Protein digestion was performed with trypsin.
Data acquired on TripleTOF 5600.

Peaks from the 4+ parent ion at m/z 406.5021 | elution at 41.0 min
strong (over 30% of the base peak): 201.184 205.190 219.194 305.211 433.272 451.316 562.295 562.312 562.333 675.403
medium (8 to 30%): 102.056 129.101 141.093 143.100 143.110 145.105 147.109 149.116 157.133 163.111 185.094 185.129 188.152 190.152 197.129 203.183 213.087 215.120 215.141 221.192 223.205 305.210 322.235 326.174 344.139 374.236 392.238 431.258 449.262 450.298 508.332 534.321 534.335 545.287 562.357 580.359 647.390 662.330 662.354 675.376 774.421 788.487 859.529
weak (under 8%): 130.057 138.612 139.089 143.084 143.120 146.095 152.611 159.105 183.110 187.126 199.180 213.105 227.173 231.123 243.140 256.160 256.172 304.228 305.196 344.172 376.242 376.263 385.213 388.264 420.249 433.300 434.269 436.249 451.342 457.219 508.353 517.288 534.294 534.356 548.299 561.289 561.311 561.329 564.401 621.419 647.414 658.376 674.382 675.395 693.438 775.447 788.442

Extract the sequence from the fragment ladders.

Precursor (4+) at m/z 406.5021: neutral mass 1621.979 Da.

Start at 19.018 (water plus a proton) and follow the y series from the C-terminus:
y1 451.316: +432.298 = K(+304.21)
y2 580.359: +129.043 = E
y3 693.438: +113.079 = L/I
Subtract the last y ion from the whole peptide (MH+): 929.55 = an unresolved gap

The b ions, taken from the N-terminus, build up from a proton (1.007):
b1 433.272: +432.265 = Q with the terminal +304.21
b2 562.312: +129.040 = E
b3 675.395: +113.083 = L/I
b4 788.487: +113.092 = L/I
b5 859.529: +71.042 = A

Given the precursor mass, the b ion at 859.529 and the y ion at 693.438 break bonds that are 71.03 apart: A

Calculated mass 1621.986 Da; matched peptide [iTRAQ8plex]-QEILAALEK[iTRAQ8plex]. The mass differences alone cannot distinguish L from I.

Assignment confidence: 0.99
Peak labels: 102.056: imm. E | 305.211: tag ion | 374.236: y4-NH3(2+) | 433.272: b1 | 451.316: y1 | 534.321: a2 | 545.287: b2-NH3 | 562.312: b2 | 562.357: y2-H2O | 580.359: y2 | 658.376: b3-NH3 | 675.395: b3 | 693.438: y3 | 788.487: b4 | 859.529: b5